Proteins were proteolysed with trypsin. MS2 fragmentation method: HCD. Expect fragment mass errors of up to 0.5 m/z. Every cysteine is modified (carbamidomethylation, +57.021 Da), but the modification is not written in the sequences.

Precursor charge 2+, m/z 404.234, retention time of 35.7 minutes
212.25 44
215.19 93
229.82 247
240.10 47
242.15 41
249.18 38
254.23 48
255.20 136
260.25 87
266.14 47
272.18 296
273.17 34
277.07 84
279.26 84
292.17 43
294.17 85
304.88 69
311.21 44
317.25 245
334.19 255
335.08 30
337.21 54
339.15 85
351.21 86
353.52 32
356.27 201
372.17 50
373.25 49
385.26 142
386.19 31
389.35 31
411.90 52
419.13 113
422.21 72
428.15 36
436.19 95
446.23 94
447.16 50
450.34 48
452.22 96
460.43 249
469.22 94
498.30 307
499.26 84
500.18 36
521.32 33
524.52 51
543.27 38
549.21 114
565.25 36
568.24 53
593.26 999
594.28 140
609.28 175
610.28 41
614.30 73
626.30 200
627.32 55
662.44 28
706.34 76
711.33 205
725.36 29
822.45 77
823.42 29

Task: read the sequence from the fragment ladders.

The precursor appears at m/z 404.234 with charge 2+; its neutral mass is 806.453 Da.

y series, C-terminal residue first, counted from water plus a proton (19.018):
y2 260.25: +241.23 = a gap that may be K/Q + L/I (this step gives no order)
y3 317.25: +57.00 = G
y4 446.23: +128.98 = E
y5 593.26: +147.03 = F
y6 706.34: +113.08 = L/I
MH+ - last y ion: 101.12 = T

Partial sequence: TLFEG[241.23]. Each L may be isoleucine.

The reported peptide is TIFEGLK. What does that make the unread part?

241.23 Da is LK, whose residues add up to 241.179.
Its calculated mass is 806.454 Da, and the precursor gives 806.453.

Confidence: 98%
Peak annotations: b2 (215.19); y2 (260.25); y3 (317.25); a3 (334.19); y4 (446.23); y5 (593.26); y5 M+1 (594.28); y6 (706.34)